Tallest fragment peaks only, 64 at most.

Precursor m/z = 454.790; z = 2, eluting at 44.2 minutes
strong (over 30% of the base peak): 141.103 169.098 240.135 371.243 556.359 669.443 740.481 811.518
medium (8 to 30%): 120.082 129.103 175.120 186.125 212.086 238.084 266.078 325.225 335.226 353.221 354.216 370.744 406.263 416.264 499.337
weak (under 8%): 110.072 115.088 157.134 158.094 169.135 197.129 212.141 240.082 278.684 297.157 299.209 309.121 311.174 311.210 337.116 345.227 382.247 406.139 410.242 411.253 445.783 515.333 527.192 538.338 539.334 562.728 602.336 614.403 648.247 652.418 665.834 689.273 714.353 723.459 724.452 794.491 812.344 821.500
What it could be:
1) PAALGKPVR: near certain, 99%
Modified residues: none
Elemental formula: C41H73N13O10
Calculated mass: 907.5603 Da
Intensity explained: 82%
Cleavages seen: 7 of 8
Taxon: Homo sapiens
Peak annotations:
141.10 → a2
158.09 → y1-NH3
169.10 → b2
169.14 → int PV-CO
175.12 → y1
186.13 → int GK
197.13 → int PV
212.14 → a3
240.14 → b3
278.68 → y5^2+
299.21 → int LGK
325.23 → a4
335.23 → y6^2+
353.22 → b4
354.22 → y3-NH3
370.74 → y7^2+
371.24 → y3
382.25 → a5
406.26 → y8^2+
410.24 → b5
445.78 → parent-H2O^2+
499.34 → y4
538.34 → b6
539.33 → y5-NH3
556.36 → y5
652.42 → y6-NH3
669.44 → y6
723.46 → y7-NH3
740.48 → y7
794.49 → y8-NH3
811.52 → y8

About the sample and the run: Sample source (organism): Homo sapiens. Frag. method: HCD.